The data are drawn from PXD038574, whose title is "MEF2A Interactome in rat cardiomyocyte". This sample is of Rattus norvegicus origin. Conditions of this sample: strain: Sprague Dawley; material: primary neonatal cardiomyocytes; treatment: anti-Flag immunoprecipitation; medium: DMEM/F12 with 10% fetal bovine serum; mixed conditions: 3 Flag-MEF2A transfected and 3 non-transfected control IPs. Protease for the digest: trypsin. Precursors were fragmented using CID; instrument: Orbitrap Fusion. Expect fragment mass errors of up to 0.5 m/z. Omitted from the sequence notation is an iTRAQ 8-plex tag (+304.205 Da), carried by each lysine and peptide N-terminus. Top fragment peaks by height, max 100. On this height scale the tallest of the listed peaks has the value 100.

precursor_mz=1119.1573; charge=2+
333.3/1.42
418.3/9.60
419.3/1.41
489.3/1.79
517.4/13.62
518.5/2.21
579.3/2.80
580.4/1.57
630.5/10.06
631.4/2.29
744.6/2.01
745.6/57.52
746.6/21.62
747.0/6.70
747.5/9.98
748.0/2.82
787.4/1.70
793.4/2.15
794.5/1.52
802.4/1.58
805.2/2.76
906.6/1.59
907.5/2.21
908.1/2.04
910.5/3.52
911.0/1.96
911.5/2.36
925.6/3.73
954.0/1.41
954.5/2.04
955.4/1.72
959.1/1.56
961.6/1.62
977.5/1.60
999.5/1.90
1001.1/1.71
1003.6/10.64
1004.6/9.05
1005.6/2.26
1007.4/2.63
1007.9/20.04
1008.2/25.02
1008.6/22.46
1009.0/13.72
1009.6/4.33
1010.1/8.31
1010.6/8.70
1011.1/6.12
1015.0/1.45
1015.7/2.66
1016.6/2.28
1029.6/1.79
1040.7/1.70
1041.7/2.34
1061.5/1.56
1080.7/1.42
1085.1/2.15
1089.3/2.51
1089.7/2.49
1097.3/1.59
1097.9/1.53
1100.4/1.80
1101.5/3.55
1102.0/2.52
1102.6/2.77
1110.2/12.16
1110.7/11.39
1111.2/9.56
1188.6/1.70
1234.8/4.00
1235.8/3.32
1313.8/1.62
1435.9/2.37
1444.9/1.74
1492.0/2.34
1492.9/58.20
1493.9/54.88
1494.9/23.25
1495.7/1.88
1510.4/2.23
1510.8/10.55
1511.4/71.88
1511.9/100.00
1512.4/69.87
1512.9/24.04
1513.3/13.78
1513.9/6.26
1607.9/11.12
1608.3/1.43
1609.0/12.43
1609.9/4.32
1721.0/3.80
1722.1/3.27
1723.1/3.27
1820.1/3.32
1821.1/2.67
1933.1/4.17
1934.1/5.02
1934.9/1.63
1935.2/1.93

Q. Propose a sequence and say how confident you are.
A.
#1 LVNNGKPITIFQER (confidence 99%)

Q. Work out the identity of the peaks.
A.
b1 418.3
b1 isotope 419.3
b2 517.4
b2 isotope 518.5
y4 579.3
b3 631.4
b4 745.6
b4 isotope 746.6
y10^2+ 747.0
y6 793.4
y13^2+ 910.5
y8 1003.6
precursor-H2O^2+ 1110.2
b6 1234.8
b6 isotope 1235.8
y9 1435.9
b8 1444.9
y10 1492.9
y10 isotope 1493.9
y12 1721.0
y12 isotope 1722.1
y13 1820.1
y13 isotope 1821.1

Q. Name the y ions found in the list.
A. y4, y6, y8, y9, y10, y12 and y13.

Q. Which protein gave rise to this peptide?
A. Glyceraldehyde-3-phosphate dehydrogenase (Mir100hgl, M0R660), residues 94 to 107.

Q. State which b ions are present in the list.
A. b1, b2, b3, b4, b6 and b8.